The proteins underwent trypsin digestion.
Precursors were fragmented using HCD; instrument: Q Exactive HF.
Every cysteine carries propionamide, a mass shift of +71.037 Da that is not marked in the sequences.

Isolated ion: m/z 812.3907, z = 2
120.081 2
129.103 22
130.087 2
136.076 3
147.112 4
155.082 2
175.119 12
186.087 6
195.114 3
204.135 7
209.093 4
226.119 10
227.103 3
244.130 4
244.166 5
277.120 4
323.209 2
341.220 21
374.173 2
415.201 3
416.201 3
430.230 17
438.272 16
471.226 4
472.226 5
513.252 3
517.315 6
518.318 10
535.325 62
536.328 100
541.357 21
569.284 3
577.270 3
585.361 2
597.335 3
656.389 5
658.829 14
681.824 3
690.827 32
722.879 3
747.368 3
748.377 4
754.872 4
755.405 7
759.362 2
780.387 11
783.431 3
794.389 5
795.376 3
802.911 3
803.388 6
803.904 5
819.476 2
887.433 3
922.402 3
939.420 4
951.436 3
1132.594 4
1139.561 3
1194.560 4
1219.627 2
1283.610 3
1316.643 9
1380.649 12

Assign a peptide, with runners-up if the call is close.
DKPGSSLQSFM[+15.9949]PEGK
Certainty: 99%
Runners-up: nothing close

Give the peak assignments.
imm. F (120.081), y1-H2O (129.103), y1-NH3 (130.087), y1 (147.112), y2 (204.135), b2-H2O (226.119), b2-NH3 (227.103), b2 (244.130), y4 (430.230), y5 (577.270), y13-CH4SO++ (658.829), y13-H2O++ (681.824), y13++ (690.827), y14-CH4SO++ (722.879), y7-CH4SO (747.368), y14++ (754.872), precursor-CH4SO++ (780.387), precursor-H2O++ (803.388), y8-NH3 (922.402), y8 (939.420), y10 (1139.561), b11 (1194.560), y12 (1283.610), y13-CH4SO (1316.643), y13 (1380.649)